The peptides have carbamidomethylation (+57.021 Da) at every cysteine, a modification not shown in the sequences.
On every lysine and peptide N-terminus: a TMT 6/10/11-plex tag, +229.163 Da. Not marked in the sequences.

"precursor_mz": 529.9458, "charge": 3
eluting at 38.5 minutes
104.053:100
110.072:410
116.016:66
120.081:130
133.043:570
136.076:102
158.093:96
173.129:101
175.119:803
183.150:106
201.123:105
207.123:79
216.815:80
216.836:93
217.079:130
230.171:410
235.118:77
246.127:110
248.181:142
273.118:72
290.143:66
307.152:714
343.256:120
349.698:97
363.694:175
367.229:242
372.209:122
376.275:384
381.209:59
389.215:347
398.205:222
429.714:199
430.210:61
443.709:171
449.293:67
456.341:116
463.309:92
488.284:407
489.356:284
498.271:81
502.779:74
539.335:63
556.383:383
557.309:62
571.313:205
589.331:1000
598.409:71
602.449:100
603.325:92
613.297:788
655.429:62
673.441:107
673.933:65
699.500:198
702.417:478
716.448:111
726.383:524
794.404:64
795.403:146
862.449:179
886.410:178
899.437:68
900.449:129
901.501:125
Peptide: HMDLCLTVVDR
Match confidence: firm, 99%
Molecular formula: C64[13C]4H115N18[15N]O20S2; Precursor mass error: +2.8 ppm; Cleavages seen: 10 of 10; Source protein: Polypeptide N-acetylgalactosaminyltransferase (Galnt2, D3ZFD2); Location: 569-579; Neutral mass: 1586.816 Da
Explained peaks: 589.331 [y5], 175.119 [y1], 613.297 [b3], 307.152 [b3^2], 133.043 [immonium C(cam)], 726.383 [b4], 702.417 [y6], 230.171 [cleaved tag], 110.072 [immonium H], 488.284 [y4], 389.215 [y3], 367.229 [b1], 862.449 [y7], 886.410 [b5], 363.694 [b4^2], 443.709 [b5^2], 201.123 [int TV], 173.129 [int TV-CO], 104.053 [immonium M], 158.093 [y1-NH3], 498.271 [b2], 273.118 [y2-NH3], 290.143 [y2]

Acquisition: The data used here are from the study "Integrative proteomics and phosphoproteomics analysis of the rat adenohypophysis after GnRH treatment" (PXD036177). Species of origin: Rattus norvegicus. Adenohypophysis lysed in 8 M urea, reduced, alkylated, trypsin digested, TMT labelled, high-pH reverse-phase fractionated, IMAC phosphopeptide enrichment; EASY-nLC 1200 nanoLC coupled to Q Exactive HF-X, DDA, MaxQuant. Experimental condition: material: adenohypophysis; multiplexed conditions: negative control and GnRH (gonadorelin) treated. The enzyme used for digestion was trypsin. Dissociation method: HCD.